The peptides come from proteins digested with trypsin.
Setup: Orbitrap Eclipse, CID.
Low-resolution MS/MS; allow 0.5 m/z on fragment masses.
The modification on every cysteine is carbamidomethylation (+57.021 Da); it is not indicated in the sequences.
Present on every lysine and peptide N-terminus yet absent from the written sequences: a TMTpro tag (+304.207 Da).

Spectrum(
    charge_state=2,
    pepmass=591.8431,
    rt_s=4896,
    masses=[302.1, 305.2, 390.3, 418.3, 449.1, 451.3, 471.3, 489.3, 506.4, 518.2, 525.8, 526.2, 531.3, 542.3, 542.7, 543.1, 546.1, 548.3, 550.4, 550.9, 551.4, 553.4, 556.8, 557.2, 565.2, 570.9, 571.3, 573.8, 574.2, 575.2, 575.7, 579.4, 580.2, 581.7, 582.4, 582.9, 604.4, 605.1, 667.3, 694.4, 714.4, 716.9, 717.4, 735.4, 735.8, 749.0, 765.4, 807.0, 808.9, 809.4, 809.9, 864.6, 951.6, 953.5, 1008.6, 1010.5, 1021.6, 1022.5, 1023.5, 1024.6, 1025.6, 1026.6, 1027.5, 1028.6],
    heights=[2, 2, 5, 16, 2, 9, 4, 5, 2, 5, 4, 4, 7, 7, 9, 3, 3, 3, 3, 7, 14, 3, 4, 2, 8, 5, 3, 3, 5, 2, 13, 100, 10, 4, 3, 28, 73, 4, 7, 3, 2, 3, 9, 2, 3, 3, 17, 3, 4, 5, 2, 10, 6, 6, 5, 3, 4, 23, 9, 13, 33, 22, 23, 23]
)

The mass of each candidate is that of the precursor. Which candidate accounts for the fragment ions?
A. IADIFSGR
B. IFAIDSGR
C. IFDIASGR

A (IADIFSGR).

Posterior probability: 99%
Identified fragments:
302.1  y3-NH3
390.3  a1
418.3  b1
471.3  b2-H2O
489.3  b2
579.4  y5
580.2  y5+i
582.9  precursor-H2O^2
604.4  b3
694.4  y6
717.4  b4
765.4  y7
864.6  b5
951.6  b6
1008.6  b7